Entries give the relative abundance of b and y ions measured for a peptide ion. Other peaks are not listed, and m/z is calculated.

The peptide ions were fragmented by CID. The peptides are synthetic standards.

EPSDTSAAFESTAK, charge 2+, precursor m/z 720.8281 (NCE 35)
218.150 2 y2; 227.103 1 b2; 314.135 1 b3; 319.198 7 y3
406.230 30 y4; 429.162 1 b4; 456.227 1 y9++; 506.751 1 y10++
530.209 1 b5; 535.272 53 y5; 564.264 3 y11++; 607.780 9 y12++
617.241 1 b6; 656.307 3 y13++; 682.341 94 y6; 688.278 3 b7
753.378 100 y7; 759.316 1 b8; 824.415 60 y8; 906.384 1 b9
911.447 93 y9; 1012.495 30 y10; 1035.427 2 b10; 1122.459 1 b11
1127.521 6 y11; 1214.554 4 y12; 1223.506 1 b12; 1294.543 1 b13

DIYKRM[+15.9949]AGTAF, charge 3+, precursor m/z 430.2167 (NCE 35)
166.086 12 y1; 229.118 1 b2; 237.123 1 y2; 260.642 1 b4++
338.692 1 b5++; 385.187 1 y7++; 392.182 1 b3; 395.193 1 y4
412.210 3 b6++; 466.230 1 y5; 520.277 1 b4; 526.763 2 b9++
530.766 9 y9++; 562.282 100 b10++; 587.308 1 y10++; 613.265 1 y6
676.378 1 b5; 769.366 1 y7; 823.413 1 b6; 894.450 1 b7
897.461 1 y8

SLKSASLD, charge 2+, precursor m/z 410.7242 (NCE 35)
134.045 22 y1; 201.123 31 b2; 244.147 1 b5++; 247.129 11 y2
329.218 4 b3; 334.161 7 y3; 344.205 13 b7++; 367.208 3 y7++
405.198 1 y4; 416.250 1 b4; 487.287 16 b5; 492.230 7 y5
574.320 18 b6; 620.325 100 y6; 687.404 74 b7; 733.409 1 y7

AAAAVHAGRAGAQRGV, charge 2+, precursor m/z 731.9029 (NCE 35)
214.119 5 b3; 285.156 28 b4; 325.174 1 b8++; 331.209 5 y3
384.224 13 b5; 403.225 1 b9++; 436.246 1 y9++; 438.744 1 b10++
459.267 6 y4; 467.254 1 b11++; 471.765 4 y10++; 502.773 8 b12++
521.283 43 b6; 530.305 5 y5; 540.294 17 y11++; 566.802 12 b13++
587.326 23 y6; 589.829 6 y12++; 592.320 40 b7; 625.347 11 y13++
644.853 100 b14++; 649.342 8 b8; 658.363 46 y7; 660.866 8 y14++
673.363 62 b15++; 696.384 3 y15++; 805.443 26 b9; 814.464 2 y8
871.486 10 y9; 876.480 8 b10; 933.501 8 b11; 942.523 15 y10
1004.538 15 b12; 1079.582 10 y11; 1132.597 11 b13; 1178.650 2 y12
1249.687 1 y13

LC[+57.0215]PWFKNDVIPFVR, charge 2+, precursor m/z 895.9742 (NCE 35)
274.122 1 b2; 274.187 1 y2; 371.175 1 b3; 421.256 1 y3
423.248 1 y7++; 473.734 1 b7++; 480.269 1 y8++; 518.309 23 y4
531.247 1 b8++; 544.317 1 y9++; 557.254 2 b4; 580.781 1 b9++
617.851 1 y10++; 631.393 4 y5; 637.324 1 b10++; 704.323 4 b5
710.890 2 y11++; 730.461 9 y6; 759.384 100 b12++; 759.417 100 y12++
832.417 3 b6; 839.432 8 y13++; 845.488 4 y7; 946.460 1 b7
959.531 15 y8; 1061.487 5 b8; 1087.626 13 y9; 1160.556 2 b9
1234.694 11 y10; 1273.640 8 b10; 1370.693 1 b11; 1420.774 1 y11
1517.761 11 b12; 1517.826 11 y12; 1616.829 1 b13

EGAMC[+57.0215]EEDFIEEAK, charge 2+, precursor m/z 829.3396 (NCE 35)
258.108 4 b3; 347.193 14 y3; 389.149 5 b4; 426.211 1 y7++
476.235 54 y4; 490.732 1 y8++; 549.180 5 b5; 555.253 1 y9++
589.319 30 y5; 635.269 32 y10++; 678.222 11 b6; 700.789 47 y11++
736.308 44 y12++; 736.388 44 y6; 764.818 7 y13++; 807.265 30 b7
851.415 61 y7; 922.292 12 b8; 980.457 70 y8; 1069.360 9 b9
1109.500 100 y9; 1182.444 20 b10; 1269.530 96 y10; 1311.487 11 b11
1400.571 14 y11; 1440.529 12 b12; 1471.608 1 y12; 1528.629 1 y13

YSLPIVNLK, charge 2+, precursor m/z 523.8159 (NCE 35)
147.113 1 y1; 251.103 9 b2; 260.197 1 y2; 293.700 1 y5++
342.226 6 y6++; 364.187 5 b3; 374.240 3 y3; 398.768 25 y7++
442.284 1 y8++; 461.239 1 b4; 473.308 2 y4; 574.324 1 b5
586.392 3 y5; 673.392 1 b6; 683.445 100 y6; 787.435 1 b7
796.529 19 y7; 883.561 3 y8; 900.519 1 b8

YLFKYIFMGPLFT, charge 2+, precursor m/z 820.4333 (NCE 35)
267.134 2 y2; 277.155 3 b2; 380.218 1 y3; 424.223 7 b3
477.271 7 y4; 488.271 5 b7++; 534.292 34 y5; 552.318 9 b4
553.791 8 b8++; 582.302 1 b9++; 630.828 4 b10++; 665.333 35 y6
682.360 12 y11++; 687.370 12 b11++; 715.381 8 b5; 738.902 6 y12++
760.904 100 b12++; 812.401 21 y7; 828.465 27 b6; 925.485 4 y8
975.534 31 b7; 1088.548 10 y9; 1106.574 64 b8; 1163.596 12 b9
1216.643 7 y10; 1260.649 1 b10; 1363.712 5 y11; 1373.733 11 b11
1476.796 1 y12; 1520.801 1 b12

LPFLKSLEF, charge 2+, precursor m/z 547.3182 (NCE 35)
166.086 5 y1; 211.144 5 b2; 295.129 1 y2; 300.199 1 b5++
312.174 1 y5++; 343.715 1 b6++; 358.213 7 b3; 368.716 1 y6++
400.257 1 b7++; 408.213 4 y3; 442.250 8 y7++; 464.779 8 b8++
471.297 4 b4; 490.776 100 y8++; 495.245 1 y4; 599.392 3 b5
623.340 12 y5; 686.424 1 b6; 736.424 13 y6; 799.508 4 b7
883.492 28 y7; 928.550 16 b8; 980.545 7 y8

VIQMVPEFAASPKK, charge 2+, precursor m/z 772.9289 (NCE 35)
341.218 12 b3; 372.261 2 y3; 459.293 2 y4; 472.259 13 b4
487.769 1 y9++; 530.330 2 y5; 537.303 1 y10++; 571.327 15 b5
601.367 2 y6; 666.853 15 y12++; 668.380 2 b6; 699.876 1 b13++
723.395 4 y13++; 748.435 2 y7; 797.423 1 b7; 877.478 2 y8
944.491 1 b8; 974.531 100 y9; 1015.528 1 b9; 1073.599 12 y10
1086.565 2 b10; 1173.597 1 b11; 1204.639 17 y11; 1332.698 4 y12
1398.745 1 b13

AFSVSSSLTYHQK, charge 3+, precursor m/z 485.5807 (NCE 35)
147.113 1 y1; 206.619 1 y3++; 219.113 9 b2; 275.171 1 y2
288.150 1 y4++; 306.145 1 b3; 338.674 1 y5++; 395.216 1 y6++
405.213 1 b4; 412.230 1 y3; 438.732 1 y7++; 482.248 1 y8++
492.245 1 b5; 525.764 10 y9++; 575.294 7 y4; 575.299 7 y10++
590.785 1 b11++; 618.815 100 y11++; 654.815 1 b12++; 666.309 1 b7
676.341 1 y5; 692.349 3 y12++; 779.393 1 b8; 789.425 1 y6
876.457 1 y7; 963.489 1 y8; 1043.504 1 b10; 1050.521 1 y9

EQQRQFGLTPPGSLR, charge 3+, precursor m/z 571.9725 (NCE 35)
175.119 1 y1; 216.632 1 y4++; 258.108 1 b2; 265.158 4 y5++
271.638 1 b4++; 288.203 1 y2; 313.685 70 y6++; 335.667 1 b5++
364.208 18 y7++; 375.235 1 y3; 386.167 2 b3; 409.201 3 b6++
420.751 1 y8++; 432.257 3 y4; 437.712 2 b7++; 449.261 1 y9++
494.254 12 b8++; 522.795 5 y10++; 529.309 22 y5; 542.268 1 b4
544.778 52 b9++; 586.825 1 y11++; 593.304 3 b10++; 626.362 100 y6
641.831 1 b11++; 664.875 2 y12++; 670.327 2 b5; 670.341 2 b12++
727.410 22 y7; 770.399 1 b14++; 792.934 1 y14++; 817.395 2 b6
840.494 3 y8; 874.417 1 b7; 897.515 5 y9; 987.501 5 b8
1044.584 1 y10; 1088.548 13 b9

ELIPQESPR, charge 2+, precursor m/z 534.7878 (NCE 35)
175.119 1 y1; 243.134 19 b2; 272.172 2 y2; 356.218 21 b3
357.182 100 y6++; 359.204 7 y3; 413.725 8 y7++; 453.271 1 b4
470.267 1 y8++; 488.246 4 y4; 581.329 1 b5; 616.305 2 y5
710.372 1 b6; 713.358 93 y6; 797.404 1 b7; 826.442 6 y7
894.457 1 b8; 939.526 1 y8

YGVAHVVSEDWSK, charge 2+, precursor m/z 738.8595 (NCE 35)
221.092 2 b2; 234.145 5 y2; 314.166 1 b6++; 320.160 6 b3
376.167 1 y6++; 391.198 7 b4; 407.216 6 b8++; 420.224 41 y3
475.235 5 y8++; 528.257 32 b5; 529.251 16 b10++; 535.251 26 y4
543.764 35 y9++; 579.283 26 y10++; 627.325 66 b6; 628.817 28 y11++
657.328 19 y12++; 664.294 16 y5; 665.807 17 b12++; 726.393 83 b7
751.326 47 y6; 813.425 18 b8; 850.394 100 y7; 942.468 18 b9
949.463 73 y8; 1057.495 49 b10; 1086.521 60 y9; 1157.559 20 y10
1243.574 19 b11; 1256.627 1 y11; 1313.648 4 y12; 1330.606 17 b12